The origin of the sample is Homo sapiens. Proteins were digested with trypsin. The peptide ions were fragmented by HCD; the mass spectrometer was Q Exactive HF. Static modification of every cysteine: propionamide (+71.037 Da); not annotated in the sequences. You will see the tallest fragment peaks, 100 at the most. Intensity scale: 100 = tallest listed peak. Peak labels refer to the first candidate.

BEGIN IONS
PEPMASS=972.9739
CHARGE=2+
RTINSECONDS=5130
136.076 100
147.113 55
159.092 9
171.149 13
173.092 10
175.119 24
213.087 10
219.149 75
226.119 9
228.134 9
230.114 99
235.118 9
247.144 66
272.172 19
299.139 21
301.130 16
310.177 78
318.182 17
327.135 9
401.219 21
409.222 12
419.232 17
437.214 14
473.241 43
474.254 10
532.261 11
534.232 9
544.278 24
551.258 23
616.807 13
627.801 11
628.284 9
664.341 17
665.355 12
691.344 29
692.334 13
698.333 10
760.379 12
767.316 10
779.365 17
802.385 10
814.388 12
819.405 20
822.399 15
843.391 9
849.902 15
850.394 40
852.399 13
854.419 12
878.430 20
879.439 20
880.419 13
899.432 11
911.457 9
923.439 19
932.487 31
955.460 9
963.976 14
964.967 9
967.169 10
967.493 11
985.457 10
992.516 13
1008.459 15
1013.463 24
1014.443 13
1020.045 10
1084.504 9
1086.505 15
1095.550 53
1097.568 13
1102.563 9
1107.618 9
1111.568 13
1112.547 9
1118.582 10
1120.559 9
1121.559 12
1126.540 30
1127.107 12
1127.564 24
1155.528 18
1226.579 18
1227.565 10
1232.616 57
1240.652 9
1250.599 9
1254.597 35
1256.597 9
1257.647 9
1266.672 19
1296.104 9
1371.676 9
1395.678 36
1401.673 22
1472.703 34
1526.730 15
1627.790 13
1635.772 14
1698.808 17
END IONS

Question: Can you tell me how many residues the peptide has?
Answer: 15 amino acid residues.

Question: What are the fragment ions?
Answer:
y1 +K 147.113
y2 +Y 310.177
y3 +Y 473.241
y4 +A 544.278
y5 +F 691.344
y6 +Q 819.405
y7 +L 932.487
y8 +Y 1095.550
y9 +H 1232.616
y9²⁺ 616.807
y10 +Y 1395.678
y10²⁺ 698.333
y11 +M 1526.730
y12²⁺ +T 814.388
y13 +A 1698.808
y13²⁺ 849.902
y14²⁺ +V 899.432
b2 +FV 247.144
b3 +A 318.182
b4 +T 419.232
b7 +MYH 850.394
b8 +Y 1013.463
b9 +L 1126.540
b10 +Q 1254.597
b10²⁺ 627.801
b11 +F 1401.673
b12 +A 1472.703
b13 +Y 1635.772
y6-NH3 802.385
b4-H2O 401.219
b5-H2O 532.261
b11-H2O²⁺ 692.334
a2 219.149
a7 822.399
a8 985.457
prec-H2O²⁺ 963.976
int(AT) 173.092
int(YY-CO) 299.139
int(YH) 301.130
int(YY) 327.135
imm Y 136.076

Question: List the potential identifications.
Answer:
  FVATMYHYLQFAYYK (high, 99%)

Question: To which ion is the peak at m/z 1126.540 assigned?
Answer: The peak at m/z 1126.540 belongs to b9, i.e. the first 9 residues (FVATMYHYL), charge 1+.

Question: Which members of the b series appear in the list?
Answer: b2, b3, b4, b7, b8, b9, b10, b11, b12 and b13.